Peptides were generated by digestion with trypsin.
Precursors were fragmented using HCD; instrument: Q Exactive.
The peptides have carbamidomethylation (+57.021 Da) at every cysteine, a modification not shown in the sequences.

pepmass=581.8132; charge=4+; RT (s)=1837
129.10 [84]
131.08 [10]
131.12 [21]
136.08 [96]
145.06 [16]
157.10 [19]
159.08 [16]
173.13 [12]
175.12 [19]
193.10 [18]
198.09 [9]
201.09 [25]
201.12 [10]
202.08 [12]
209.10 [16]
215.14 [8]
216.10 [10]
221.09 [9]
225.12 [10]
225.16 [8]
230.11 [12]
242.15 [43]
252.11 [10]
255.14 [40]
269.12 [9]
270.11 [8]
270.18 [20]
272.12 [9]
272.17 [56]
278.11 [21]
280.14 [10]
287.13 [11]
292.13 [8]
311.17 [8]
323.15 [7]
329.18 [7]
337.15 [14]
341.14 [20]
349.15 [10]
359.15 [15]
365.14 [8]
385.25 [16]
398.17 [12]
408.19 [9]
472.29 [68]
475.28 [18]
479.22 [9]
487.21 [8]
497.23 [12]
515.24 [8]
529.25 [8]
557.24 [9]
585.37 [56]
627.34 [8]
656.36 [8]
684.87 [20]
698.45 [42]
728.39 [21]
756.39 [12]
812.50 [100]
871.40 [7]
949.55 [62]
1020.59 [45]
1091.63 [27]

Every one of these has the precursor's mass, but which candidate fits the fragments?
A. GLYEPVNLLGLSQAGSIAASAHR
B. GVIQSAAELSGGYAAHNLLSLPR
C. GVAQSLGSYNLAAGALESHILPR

Chosen: B (GVIQSAAELSGGYAAHNLLSLPR). b and y ions matched: 1 for A, 18 for B and 4 for C.

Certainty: almost certain, 99%
Matched peaks:
y(1) +R	175.12
y(2) +P	272.17
y(3) +L	385.25
y(4) +S	472.29
y(5) +L	585.37
y(6) +L	698.45
y(7) +N	812.50
y(8) +H	949.55
y(8)++	475.28
y(9) +A	1020.59
y(10) +A	1091.63
y(12)++ +GY	656.36
y(13)++ +G	684.87
y(14)++ +S	728.39
b(2) +GV	157.10
b(3) +I	270.18
b(7)	627.34
b(8) +E	756.39
y(2)-NH3	255.14
a(2)	129.10
internal-SA-CO	131.08
internal-SG	145.06
internal-SA	159.08
internal-LS-CO	173.13
internal-GY-CO	193.10
internal-QS-H2O	198.09
internal-AE	201.09
internal-LS	201.12
internal-SGG	202.08
internal-AH	209.10
internal-QS	216.10
internal-GY	221.09
internal-SAA	230.11
internal-IQ	242.15
internal-HN	252.11
internal-QSA-H2O	269.12
internal-AAE	272.12
internal-GGY	278.11
internal-AAH	280.14
internal-QSA	287.13
internal-GYA	292.13
internal-IQS-H2O	311.17
internal-AHN	323.15
internal-IQS	329.18
internal-GGYA	349.15
internal-SAAE	359.15
internal-SGGY	365.14
immonium Y	136.08